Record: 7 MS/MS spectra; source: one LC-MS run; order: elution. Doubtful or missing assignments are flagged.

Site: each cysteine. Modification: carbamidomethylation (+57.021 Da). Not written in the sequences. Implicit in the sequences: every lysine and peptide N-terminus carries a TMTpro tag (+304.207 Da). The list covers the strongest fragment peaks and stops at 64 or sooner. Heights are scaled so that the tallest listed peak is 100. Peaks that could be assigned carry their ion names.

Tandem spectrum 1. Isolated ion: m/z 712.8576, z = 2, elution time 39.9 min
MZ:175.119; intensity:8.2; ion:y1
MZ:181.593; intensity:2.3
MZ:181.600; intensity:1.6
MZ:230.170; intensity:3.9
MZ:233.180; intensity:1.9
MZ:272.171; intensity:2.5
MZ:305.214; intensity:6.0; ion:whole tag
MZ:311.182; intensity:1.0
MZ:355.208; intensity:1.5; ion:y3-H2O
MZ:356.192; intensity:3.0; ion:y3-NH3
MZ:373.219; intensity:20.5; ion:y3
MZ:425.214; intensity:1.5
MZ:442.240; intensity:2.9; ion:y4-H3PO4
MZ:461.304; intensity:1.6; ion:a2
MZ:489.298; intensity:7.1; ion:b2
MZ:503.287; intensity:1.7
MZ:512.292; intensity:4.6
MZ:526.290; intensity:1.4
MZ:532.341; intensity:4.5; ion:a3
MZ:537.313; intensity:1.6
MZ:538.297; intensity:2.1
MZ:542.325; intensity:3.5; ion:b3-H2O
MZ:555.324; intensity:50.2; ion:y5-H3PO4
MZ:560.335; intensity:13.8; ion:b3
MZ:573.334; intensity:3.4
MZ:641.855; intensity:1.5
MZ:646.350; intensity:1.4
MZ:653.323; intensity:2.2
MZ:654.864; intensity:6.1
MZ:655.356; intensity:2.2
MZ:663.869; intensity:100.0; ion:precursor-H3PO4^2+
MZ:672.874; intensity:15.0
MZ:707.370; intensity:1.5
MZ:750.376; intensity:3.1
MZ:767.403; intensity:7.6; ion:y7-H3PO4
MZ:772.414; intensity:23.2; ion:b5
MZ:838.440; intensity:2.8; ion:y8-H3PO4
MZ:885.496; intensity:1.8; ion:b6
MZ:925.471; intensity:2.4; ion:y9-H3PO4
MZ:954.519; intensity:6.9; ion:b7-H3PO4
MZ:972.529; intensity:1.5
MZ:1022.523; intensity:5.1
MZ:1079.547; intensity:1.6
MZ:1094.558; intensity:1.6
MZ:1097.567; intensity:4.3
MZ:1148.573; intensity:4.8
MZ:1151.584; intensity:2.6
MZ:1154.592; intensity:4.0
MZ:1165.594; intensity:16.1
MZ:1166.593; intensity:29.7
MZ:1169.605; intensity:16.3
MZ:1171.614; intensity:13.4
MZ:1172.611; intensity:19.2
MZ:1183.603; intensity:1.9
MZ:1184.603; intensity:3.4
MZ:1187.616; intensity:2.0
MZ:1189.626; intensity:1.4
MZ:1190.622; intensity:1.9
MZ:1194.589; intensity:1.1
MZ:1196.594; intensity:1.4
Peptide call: PSAPDLS[Phospho]PTR
Confidence: almost certain, 99%

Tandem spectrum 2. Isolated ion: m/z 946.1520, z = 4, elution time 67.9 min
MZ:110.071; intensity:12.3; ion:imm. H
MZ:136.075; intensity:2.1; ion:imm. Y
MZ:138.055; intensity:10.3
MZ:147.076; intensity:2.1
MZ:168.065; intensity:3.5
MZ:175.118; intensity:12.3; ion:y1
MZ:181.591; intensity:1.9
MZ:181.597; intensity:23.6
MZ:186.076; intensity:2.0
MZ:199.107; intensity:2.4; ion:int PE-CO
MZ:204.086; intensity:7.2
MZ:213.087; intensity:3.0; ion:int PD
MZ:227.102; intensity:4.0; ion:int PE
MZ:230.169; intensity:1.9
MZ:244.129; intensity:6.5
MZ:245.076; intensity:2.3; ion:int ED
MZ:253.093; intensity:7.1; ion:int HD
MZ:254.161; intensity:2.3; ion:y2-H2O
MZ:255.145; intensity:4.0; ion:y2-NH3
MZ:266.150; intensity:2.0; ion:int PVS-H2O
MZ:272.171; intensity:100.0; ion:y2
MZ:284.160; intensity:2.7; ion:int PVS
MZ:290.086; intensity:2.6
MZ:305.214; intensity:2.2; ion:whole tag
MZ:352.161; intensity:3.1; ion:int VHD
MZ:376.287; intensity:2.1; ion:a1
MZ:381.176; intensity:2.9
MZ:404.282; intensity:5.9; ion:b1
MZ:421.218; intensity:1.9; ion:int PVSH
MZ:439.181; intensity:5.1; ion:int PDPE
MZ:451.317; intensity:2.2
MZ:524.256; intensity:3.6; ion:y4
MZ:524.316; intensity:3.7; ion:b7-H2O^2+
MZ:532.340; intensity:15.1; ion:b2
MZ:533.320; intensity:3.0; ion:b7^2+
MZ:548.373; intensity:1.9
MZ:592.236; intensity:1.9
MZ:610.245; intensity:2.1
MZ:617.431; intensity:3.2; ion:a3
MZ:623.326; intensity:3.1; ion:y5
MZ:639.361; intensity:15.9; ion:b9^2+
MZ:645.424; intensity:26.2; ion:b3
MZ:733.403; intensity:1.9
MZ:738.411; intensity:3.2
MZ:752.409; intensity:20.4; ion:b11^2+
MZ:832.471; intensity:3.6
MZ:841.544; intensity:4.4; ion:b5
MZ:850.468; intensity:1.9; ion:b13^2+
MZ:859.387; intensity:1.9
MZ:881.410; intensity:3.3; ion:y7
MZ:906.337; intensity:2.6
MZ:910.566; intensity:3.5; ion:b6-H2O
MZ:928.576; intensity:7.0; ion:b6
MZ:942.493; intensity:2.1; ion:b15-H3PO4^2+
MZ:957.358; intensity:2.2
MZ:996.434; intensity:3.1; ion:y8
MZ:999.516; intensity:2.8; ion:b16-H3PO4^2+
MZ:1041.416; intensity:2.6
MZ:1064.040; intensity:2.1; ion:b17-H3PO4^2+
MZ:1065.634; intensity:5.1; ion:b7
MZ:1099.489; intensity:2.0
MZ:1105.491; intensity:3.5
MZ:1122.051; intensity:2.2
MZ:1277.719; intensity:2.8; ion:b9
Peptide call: VQIPVSHPDPEPVS[Phospho]DNEDDS[Phospho]YDEEVHDPR at M+1
Confidence: about even, 50%
Next best: VQIPVSHPDPEPVS[Phospho]DNEDDSY[Phospho]DEEVHDPR at M+1 - about even, 45%
The site of the modification is ambiguous.

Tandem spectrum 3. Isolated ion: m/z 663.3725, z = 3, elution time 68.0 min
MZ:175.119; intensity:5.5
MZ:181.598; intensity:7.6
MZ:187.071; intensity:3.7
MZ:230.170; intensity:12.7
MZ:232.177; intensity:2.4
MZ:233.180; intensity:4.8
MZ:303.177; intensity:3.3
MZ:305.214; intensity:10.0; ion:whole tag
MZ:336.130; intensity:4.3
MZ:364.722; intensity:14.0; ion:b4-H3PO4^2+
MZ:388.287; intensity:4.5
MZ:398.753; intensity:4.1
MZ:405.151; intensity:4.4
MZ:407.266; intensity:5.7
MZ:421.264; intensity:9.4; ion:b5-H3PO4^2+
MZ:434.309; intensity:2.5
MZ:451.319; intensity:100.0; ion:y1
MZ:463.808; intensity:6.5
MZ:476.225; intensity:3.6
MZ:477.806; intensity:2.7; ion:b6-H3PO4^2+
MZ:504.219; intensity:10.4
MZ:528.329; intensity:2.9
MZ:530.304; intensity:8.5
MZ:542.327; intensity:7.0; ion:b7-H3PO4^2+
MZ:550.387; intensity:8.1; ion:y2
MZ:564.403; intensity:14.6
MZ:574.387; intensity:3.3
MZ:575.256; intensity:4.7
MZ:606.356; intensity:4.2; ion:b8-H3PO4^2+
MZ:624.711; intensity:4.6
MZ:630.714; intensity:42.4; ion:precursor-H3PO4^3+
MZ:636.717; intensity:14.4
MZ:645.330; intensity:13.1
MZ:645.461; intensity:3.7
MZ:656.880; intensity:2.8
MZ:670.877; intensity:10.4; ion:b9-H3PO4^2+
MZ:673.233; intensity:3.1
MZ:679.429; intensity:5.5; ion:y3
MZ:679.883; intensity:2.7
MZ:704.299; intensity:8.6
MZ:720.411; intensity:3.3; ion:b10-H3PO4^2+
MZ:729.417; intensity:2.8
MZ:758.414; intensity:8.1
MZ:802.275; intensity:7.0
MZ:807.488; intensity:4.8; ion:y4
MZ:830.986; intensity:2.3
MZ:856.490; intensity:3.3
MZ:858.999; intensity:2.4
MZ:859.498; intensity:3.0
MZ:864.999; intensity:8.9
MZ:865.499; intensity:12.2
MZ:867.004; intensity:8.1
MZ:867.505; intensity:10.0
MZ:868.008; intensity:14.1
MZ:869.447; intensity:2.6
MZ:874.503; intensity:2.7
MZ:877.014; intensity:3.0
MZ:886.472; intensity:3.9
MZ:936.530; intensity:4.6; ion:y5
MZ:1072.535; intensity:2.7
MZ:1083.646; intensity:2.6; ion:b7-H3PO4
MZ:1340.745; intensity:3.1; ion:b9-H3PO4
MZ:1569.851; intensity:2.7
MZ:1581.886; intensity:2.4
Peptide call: RTPS[Phospho]LLEQEVK
Confidence: more likely than not, 75%
Next best: RT[Phospho]PSLLEQEVK - less likely, 20%
The site of the modification is ambiguous.

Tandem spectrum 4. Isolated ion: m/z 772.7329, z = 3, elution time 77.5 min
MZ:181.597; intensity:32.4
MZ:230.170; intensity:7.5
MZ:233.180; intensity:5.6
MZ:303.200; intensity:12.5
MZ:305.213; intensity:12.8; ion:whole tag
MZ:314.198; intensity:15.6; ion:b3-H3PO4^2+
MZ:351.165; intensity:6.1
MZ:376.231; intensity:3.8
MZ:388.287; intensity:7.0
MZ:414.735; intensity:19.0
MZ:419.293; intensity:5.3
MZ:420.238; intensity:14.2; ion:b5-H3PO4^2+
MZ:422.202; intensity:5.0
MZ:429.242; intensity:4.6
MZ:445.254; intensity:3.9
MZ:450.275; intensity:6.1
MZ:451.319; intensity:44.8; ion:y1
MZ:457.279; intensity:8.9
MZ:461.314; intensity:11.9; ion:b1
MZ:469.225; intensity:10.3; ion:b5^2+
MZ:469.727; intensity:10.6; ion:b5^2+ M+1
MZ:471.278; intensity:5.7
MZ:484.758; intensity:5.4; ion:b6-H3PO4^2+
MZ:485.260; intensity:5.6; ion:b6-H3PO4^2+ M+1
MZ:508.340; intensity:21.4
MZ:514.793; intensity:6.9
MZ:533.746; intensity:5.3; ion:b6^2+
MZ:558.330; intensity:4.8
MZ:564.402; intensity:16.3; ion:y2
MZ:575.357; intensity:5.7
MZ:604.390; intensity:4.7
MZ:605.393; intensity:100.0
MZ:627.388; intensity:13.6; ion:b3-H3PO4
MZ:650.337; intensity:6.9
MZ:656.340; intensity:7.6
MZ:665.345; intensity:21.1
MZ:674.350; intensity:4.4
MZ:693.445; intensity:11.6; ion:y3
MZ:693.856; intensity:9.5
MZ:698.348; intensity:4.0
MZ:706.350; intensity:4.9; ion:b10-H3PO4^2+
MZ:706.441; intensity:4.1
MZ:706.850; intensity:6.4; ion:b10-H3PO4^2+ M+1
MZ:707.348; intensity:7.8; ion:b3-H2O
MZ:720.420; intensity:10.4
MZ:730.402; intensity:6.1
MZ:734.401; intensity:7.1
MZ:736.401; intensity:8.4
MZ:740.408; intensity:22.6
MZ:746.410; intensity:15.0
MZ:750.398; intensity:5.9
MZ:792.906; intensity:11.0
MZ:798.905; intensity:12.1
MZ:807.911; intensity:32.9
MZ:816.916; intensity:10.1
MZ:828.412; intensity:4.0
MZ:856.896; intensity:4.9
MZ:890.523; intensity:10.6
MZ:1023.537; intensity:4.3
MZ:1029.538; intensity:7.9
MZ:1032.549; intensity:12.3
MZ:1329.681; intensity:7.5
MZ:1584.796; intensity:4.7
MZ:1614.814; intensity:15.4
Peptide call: RPS[Phospho]PDEPMTNLELK at M+1
Confidence: more likely than not, 75%
Next best: none of these - less likely, 25%

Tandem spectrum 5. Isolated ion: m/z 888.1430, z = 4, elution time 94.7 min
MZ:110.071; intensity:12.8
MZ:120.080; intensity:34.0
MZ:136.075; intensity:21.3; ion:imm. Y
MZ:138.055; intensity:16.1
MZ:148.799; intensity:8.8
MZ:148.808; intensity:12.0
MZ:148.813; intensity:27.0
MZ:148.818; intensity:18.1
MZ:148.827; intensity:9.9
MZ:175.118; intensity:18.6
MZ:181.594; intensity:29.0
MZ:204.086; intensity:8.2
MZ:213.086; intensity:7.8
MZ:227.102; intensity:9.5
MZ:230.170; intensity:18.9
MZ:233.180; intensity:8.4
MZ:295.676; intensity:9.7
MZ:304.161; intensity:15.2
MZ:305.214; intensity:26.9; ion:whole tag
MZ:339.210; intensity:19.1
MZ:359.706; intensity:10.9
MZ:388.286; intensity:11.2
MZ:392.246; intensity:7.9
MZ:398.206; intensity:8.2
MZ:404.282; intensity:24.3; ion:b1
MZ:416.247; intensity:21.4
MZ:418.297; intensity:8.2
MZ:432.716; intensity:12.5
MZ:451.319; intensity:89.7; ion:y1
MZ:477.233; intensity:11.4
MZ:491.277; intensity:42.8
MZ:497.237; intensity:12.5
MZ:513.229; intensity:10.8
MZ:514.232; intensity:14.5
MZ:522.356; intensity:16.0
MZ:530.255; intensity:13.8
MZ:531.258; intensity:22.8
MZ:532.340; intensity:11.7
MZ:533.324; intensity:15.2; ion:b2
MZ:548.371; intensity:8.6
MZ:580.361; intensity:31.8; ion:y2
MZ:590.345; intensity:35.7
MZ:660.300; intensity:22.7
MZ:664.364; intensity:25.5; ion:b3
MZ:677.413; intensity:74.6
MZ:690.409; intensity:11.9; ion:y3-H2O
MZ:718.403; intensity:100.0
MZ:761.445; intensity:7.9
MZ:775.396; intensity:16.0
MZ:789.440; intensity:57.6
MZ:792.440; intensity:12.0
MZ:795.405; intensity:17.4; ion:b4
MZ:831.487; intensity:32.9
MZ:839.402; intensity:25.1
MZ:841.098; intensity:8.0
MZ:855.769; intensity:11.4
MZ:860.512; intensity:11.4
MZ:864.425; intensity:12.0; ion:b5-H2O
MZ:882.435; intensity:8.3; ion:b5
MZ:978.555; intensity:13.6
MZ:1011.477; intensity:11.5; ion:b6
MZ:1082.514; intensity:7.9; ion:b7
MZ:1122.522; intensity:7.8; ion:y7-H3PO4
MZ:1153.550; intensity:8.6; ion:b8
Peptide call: VEMMSEAALNGNGEDLNSYDS[Phospho]DDQEK
Confidence: about even, 60%
Next best: VEMMSEAALNGNGEDLNS[Phospho]YDSDDQEK - less likely, 15%; VEMMSEAALNGNGEDLNSY[Phospho]DSDDQEK - less likely, 10%
The site of the modification is ambiguous.

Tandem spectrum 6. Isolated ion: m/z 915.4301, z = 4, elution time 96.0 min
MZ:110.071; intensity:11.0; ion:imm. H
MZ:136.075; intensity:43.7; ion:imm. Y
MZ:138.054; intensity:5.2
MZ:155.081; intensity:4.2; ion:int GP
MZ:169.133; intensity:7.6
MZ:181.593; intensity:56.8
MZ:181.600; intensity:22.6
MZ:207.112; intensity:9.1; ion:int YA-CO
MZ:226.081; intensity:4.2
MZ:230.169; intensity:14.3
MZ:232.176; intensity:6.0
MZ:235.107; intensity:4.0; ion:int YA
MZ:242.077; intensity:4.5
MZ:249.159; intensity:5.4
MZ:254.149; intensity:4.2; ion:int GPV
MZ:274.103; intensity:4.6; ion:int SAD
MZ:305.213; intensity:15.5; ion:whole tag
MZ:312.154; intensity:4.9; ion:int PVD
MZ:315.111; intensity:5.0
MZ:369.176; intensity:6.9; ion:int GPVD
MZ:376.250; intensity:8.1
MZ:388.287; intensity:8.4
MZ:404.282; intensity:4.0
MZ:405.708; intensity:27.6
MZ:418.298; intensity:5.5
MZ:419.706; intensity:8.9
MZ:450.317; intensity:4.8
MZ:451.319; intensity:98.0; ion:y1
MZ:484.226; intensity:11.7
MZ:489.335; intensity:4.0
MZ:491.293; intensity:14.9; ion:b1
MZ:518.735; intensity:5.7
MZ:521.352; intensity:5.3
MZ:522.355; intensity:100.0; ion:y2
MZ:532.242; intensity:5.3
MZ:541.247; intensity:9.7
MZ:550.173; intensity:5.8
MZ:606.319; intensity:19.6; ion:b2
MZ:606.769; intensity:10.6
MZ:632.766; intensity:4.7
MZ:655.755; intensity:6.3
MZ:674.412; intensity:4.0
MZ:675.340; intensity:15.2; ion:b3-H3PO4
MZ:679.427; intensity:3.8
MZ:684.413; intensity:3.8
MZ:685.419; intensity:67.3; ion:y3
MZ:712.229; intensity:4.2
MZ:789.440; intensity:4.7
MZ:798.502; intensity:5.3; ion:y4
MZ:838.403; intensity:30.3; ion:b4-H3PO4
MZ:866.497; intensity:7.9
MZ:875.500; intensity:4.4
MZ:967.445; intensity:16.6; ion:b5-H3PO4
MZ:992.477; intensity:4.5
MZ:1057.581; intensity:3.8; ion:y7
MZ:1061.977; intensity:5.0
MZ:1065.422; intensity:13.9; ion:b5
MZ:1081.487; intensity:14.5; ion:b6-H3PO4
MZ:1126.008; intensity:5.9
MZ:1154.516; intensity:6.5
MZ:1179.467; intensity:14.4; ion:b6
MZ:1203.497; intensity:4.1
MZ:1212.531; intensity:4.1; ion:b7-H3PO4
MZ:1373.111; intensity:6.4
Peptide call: WDS[Phospho]YENMSADGEVLHTQGPVDGSLYAK at M+1
Confidence: highly likely, 90%

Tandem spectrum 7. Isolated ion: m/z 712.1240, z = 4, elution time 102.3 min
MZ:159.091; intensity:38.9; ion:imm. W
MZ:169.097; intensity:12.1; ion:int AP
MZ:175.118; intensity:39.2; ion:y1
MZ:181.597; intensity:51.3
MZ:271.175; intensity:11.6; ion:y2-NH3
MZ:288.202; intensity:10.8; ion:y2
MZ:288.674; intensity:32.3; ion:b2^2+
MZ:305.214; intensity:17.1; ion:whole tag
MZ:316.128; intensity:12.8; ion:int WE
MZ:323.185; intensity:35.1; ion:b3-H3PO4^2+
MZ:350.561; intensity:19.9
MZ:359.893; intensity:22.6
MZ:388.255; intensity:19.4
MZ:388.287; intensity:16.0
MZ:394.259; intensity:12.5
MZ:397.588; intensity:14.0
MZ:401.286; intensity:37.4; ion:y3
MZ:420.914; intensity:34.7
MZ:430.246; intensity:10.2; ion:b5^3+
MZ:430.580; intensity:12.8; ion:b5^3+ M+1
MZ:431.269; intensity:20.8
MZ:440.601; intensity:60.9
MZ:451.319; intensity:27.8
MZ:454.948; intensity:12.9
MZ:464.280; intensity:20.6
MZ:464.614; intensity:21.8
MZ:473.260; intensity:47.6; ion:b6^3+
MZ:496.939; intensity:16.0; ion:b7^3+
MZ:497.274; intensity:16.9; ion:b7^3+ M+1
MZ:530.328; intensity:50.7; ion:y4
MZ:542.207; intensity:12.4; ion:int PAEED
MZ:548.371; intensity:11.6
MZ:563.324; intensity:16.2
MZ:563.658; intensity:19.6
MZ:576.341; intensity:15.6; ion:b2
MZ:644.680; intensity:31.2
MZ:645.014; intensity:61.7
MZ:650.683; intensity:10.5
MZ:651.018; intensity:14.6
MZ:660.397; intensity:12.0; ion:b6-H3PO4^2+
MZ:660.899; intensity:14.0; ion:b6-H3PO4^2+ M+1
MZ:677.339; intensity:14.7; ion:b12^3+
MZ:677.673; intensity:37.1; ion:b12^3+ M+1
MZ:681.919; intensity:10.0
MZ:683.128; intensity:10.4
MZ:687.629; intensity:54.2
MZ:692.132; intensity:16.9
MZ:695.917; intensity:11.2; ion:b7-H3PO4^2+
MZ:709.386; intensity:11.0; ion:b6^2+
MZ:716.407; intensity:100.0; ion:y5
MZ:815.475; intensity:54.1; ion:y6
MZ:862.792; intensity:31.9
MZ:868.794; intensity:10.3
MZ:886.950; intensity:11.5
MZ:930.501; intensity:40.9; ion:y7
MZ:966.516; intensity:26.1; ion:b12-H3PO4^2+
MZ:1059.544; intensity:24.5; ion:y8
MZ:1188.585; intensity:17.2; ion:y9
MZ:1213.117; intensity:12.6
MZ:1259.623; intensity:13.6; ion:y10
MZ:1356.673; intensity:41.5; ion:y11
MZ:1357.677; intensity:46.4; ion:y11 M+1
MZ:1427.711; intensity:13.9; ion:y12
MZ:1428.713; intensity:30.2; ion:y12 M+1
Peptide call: RDS[Phospho]KLEAPAEEDVWEILR at M+1
Confidence: almost certain, 99%

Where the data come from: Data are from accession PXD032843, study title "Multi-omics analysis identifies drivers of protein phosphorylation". The sample originates from Mus musculus. Conditions of this sample: strain: Collaborative Cross strains (mixed in multiplex); material: heart; treatment: fasted 6 hours; extract: Fe-NTA phosphopeptide enrichment; multiplexed samples: male and female mice of 58 Collaborative Cross strains plus pooled reference. Enzyme used for proteolysis: trypsin. Fragmentation type: HCD.